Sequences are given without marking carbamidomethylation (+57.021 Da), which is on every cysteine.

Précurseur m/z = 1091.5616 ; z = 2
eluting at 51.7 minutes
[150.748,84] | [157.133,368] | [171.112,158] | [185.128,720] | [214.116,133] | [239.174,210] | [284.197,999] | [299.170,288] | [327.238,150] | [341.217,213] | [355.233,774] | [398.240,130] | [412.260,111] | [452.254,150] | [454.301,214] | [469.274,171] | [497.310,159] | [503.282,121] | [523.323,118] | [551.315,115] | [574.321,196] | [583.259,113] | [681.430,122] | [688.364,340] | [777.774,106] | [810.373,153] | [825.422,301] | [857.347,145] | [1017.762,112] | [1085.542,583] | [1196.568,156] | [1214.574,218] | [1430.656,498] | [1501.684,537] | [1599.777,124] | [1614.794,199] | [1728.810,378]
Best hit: ALVAVNLASEEPYHNALNEK
Conf.: 0.99
Modifications: none
Chemical formula: C96H152N26O32
Error: +0.9 ppm
Intensity explained: 81%
Cleavages seen: 13 of 19
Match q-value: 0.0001
Protein match: Universal stress protein E (uspE, P0AAC2)
Protein positions: 156-175
Observed mass: 2181.109 Da
Residues whose order the peaks leave open: A1-L2, S9-E10, P12-Y13, L17-K20
Marked peaks: 503.28 is y4, 574.32 is y5, 688.36 is y6, 825.42 is y7, 1085.54 is y9, 1214.57 is y10, 1430.66 is y12, 1501.68 is y13, 1614.79 is y14, 1728.81 is y15, 185.13 is b2, 284.20 is b3, 355.23 is b4, 454.30 is b5, 681.43 is b7, 1196.57 is y10-H2O, 551.32 is b6-NH3, 157.13 is a2, 327.24 is a4, 171.11 is int. VA, 214.12 is int. VN, 299.17 is int. NLA, 398.24 is int. AVNL, 583.26 is int. PYHNA

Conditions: This one is from Escherichia coli. The digest was prepared with trypsin. How were the spectra acquired? On Q Exactive, using HCD.